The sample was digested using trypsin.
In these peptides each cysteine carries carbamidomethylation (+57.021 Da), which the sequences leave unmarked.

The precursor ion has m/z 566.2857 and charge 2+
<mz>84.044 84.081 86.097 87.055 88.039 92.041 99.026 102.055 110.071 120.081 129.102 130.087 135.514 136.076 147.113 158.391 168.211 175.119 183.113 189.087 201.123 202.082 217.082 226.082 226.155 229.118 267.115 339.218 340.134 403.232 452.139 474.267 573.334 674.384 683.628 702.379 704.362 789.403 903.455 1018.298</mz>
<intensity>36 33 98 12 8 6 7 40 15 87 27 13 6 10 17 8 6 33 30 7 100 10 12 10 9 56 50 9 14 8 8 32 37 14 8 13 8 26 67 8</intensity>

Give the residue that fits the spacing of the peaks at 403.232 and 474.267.
Spacing 71.035 -> alanine (A), residue mass 71.037.

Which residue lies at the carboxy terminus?
Arginine, i.e. R.

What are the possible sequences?
1. VENSEVALDR (confidence 99%)

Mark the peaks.
84.044 [E-H2O immonium]; 86.097 [L/I immonium]; 87.055 [N immonium]; 88.039 [D immonium]; 102.055 [E immonium]; 175.119 [y1]; 189.087 [internal SE-CO]; 201.123 [a2]; 202.082 [internal NS]; 217.082 [internal SE]; 229.118 [b2]; 403.232 [y3]; 474.267 [y4]; 573.334 [y5]; 702.379 [y6]; 789.403 [y7]; 903.455 [y8]

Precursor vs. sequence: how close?
That is an error of +0.1 ppm, since the calculated m/z is 566.2857.

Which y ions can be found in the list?
y1, y3, y4, y5, y6, y7 and y8.